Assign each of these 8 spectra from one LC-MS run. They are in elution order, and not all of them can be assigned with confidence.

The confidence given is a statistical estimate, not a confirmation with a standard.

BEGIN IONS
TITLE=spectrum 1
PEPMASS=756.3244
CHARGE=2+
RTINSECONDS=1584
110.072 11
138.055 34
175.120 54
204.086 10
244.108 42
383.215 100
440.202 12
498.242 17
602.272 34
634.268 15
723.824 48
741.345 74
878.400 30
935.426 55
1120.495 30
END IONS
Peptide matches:
#1 GWM[Oxidation]GQGHGWDHAR isolated at M+1	confident
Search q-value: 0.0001
Species: Dreissena polymorpha
Precursor neutral mass: 1510.634 Da (M+1 peak)
Residues the ladder does not order: G1-W2, G4-Q5, G8-W9, H11-A12
Assigned peaks:
  175.120 y1
  383.215 y3
  498.242 y4
  741.345 y6
  878.400 y7
  935.426 y8
  1120.495 y10
  634.268 y11^2+
  244.108 b2
  602.272 y11-CH4SO^2+
  723.824 parent-CH4SO^2+
  110.072 immonium H

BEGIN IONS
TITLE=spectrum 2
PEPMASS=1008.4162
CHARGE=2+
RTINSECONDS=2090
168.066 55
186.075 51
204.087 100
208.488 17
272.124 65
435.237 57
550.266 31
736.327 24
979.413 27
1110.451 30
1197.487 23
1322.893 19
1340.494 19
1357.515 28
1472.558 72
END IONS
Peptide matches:
#1 VGDASLDC[Carbamidomethyl]SMNEADDC[Carbamidomethyl]KK isolated at M+1	confident
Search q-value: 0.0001
Species: Dreissena polymorpha
Precursor neutral mass: 2014.818 Da (M+1 peak)
Residues the ladder does not order: V1-D3, A4-D7, N11-E12, A13-D14, C16-K18
Assigned peaks:
  435.237 y3
  550.266 y4
  736.327 y6
  979.413 y8
  1110.451 y9
  1197.487 y10
  1357.515 y11
  272.124 b3
  1340.494 y11-NH3

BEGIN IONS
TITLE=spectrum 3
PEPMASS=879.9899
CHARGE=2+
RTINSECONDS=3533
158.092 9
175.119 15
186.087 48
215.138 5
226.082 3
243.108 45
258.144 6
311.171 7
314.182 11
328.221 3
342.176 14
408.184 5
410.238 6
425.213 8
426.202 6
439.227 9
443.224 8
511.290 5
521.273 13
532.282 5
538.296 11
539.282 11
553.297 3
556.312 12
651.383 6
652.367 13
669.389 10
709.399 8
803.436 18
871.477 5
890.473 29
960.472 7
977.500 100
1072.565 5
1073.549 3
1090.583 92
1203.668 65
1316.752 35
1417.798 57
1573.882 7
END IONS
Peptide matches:
#1 NAGVTLLISSGTLNKDR	likely
Precursor neutral mass: 1757.965 Da
Assigned peaks:
  175.119 y1
  532.282 y4
  803.436 y7
  890.473 y8
  977.500 y9
  1090.583 y10
  1203.668 y11
  1316.752 y12
  1417.798 y13
  709.399 y13^2+
  1573.882 y15
  186.087 b2
  243.108 b3
  342.176 b4
  443.224 b5
  556.312 b6
  669.389 b7
  960.472 y9-NH3
  1072.565 y10-H2O
  1073.549 y10-NH3
  226.082 b3-NH3
  425.213 b5-H2O
  426.202 b5-NH3
  538.296 b6-H2O
  539.282 b6-NH3
  651.383 b7-H2O
  652.367 b7-NH3
  158.092 a2
  314.182 a4
  871.477 parent-NH3^2+
  215.138 int(TL)
  258.144 int(GVT)
  328.221 int(TLL)

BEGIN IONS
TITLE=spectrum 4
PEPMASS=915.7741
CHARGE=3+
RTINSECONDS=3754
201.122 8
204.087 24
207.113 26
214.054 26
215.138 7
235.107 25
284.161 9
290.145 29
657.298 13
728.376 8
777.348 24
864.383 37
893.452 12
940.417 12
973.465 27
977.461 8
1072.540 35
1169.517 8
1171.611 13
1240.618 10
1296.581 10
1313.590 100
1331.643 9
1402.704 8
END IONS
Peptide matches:
#1 SFIPRDEQVVC[Carbamidomethyl]VPC[Carbamidomethyl]YERDFAQK isolated at M+2	probable
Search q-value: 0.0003
Species: Dreissena polymorpha
Precursor neutral mass: 2744.300 Da (M+2 peak)
Residues the ladder does not order: S1-F2, I3-Q8, P13-Y15, E16-K22
Assigned peaks:
  893.452 y7
  1313.590 y10
  657.298 y10^2+
  235.107 b2
  973.465 b8
  1072.540 b9
  1171.611 b10
  1331.643 b11
  1296.581 y10-NH3
  207.113 a2

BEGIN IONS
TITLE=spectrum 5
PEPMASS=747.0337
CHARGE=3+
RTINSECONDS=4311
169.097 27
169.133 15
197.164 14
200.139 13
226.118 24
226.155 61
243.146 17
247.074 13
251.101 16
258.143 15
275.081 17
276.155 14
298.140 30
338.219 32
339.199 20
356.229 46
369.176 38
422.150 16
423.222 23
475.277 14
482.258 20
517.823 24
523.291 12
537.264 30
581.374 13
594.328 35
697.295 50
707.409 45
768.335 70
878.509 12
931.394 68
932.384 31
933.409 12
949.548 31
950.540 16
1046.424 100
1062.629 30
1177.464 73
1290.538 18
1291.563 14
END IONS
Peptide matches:
#1 KNLT[Dehydrated]KPVDALMDYAC[Carbamidomethyl]NFEK	possible
#2 KNLTKPVD[Dehydrated]ALMDYAC[Carbamidomethyl]NFEK	unlikely
The peaks do not settle the modification site.
Species: Dreissena polymorpha
Precursor neutral mass: 2238.079 Da
Assigned peaks for the first candidate:
  276.155 y2
  423.222 y3
  537.264 y4
  697.295 y5
  768.335 y6
  931.394 y7
  1046.424 y8
  1177.464 y9
  1290.538 y10
  243.146 b2
  356.229 b3
  878.509 b8
  949.548 b9
  475.277 b9^2+
  1062.629 b10
  258.143 y2-H2O
  226.118 b2-NH3
  338.219 b3-H2O
  339.199 b3-NH3
  226.155 int(KP)
  247.074 int(MD)
  275.081 int(C[Carbamidomethyl]N)
  422.150 int(C[Carbamidomethyl]NF)

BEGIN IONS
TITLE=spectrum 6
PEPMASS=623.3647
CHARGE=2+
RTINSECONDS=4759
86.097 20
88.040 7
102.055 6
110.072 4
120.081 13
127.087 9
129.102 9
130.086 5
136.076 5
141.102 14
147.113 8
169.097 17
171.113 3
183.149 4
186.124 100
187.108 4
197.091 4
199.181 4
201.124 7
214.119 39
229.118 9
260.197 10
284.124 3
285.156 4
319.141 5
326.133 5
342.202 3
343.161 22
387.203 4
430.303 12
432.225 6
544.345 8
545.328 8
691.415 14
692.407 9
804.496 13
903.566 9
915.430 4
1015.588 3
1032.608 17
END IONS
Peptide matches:
#1 NVEVLFNGILK	likely
Precursor neutral mass: 1244.715 Da
Assigned peaks:
  147.113 y1
  260.197 y2
  430.303 y4
  544.345 y5
  691.415 y6
  804.496 y7
  903.566 y8
  1032.608 y9
  214.119 b2
  343.161 b3
  129.102 y1-H2O
  130.086 y1-NH3
  1015.588 y9-NH3
  197.091 b2-NH3
  326.133 b3-NH3
  186.124 a2
  171.113 int(GI)
  201.124 int(VE-CO)
  229.118 int(VE)
  285.156 int(NGI)
  319.141 int(FNG)
  342.202 int(EVL)
  432.225 int(LFNG)
  86.097 immonium L/I
  102.055 immonium E
  120.081 immonium F

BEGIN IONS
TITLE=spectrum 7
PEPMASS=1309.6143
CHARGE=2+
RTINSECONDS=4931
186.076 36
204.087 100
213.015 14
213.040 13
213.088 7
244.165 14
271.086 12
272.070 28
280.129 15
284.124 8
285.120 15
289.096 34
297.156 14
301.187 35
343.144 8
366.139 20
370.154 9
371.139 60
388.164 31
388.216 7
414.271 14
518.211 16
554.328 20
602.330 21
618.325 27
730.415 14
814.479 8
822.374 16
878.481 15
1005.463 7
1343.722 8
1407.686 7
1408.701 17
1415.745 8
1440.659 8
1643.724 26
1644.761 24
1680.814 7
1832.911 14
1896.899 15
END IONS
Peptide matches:
#1 QC[Carbamidomethyl]VFSVDTSNAGNN[Deamidated]MLFIGM[Oxidation]IGPK isolated at M+1	unlikely
#2 QC[Carbamidomethyl]VFSVDTSNAGN[Deamidated]NMLFIGM[Oxidation]IGPK isolated at M+1	unlikely
#3 QC[Carbamidomethyl]VFSVDTSN[Deamidated]AGNNMLFIGM[Oxidation]IGPK isolated at M+1	unlikely
Species: Dreissena polymorpha
Precursor neutral mass: 2617.214 Da (M+1 peak)
Assigned peaks for the first candidate:
  244.165 y2
  301.187 y3
  414.271 y4
  618.325 y6
  878.481 y8
  1408.701 y13
  1680.814 y16
  1896.899 y18
  289.096 b2
  388.164 b3
  554.328 y6-CH4SO
  814.479 y8-CH4SO
  1415.745 y14-CH4SO
  271.086 b2-H2O
  272.070 b2-NH3
  370.154 b3-H2O
  371.139 b3-NH3
  518.211 b4-NH3

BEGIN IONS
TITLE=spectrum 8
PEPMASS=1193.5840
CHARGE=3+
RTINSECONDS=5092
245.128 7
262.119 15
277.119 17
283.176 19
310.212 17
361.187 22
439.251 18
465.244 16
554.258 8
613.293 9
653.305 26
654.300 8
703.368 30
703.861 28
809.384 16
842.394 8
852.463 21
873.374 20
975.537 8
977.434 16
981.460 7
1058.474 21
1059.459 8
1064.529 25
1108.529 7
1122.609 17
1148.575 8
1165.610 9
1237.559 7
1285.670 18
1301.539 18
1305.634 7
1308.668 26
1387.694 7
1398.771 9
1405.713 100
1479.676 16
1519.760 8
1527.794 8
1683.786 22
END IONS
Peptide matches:
#1 VNFEPGKSQN[Deamidated]GFYKGEFELPPFPDFGTWTIK isolated at M+1	possible
#2 VNFEPGKSQNGFYKGEFELPPFPDFGTWTIK isolated at M+2	unlikely
Deamidation and a 13C precursor both add about 1 Da.
Precursor neutral mass: 3577.730 Da (M+1 peak)
Assigned peaks for the first candidate:
  852.463 y7
  1064.529 y9
  1308.668 y11
  1405.713 y12
  703.368 y12^2+
  361.187 b3
  1387.694 y12-H2O
  842.394 b8-NH3
  283.176 int(PGK)
  554.258 int(PPFPD)
  613.293 int(PGKSQN[Deamidated])

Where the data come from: Sample species: Dreissena polymorpha. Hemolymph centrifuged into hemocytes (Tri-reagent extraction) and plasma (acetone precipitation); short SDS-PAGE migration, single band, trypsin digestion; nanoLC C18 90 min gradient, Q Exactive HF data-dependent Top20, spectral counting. Proteins were subjected to digestion with trypsin. Measured on Q Exactive HF.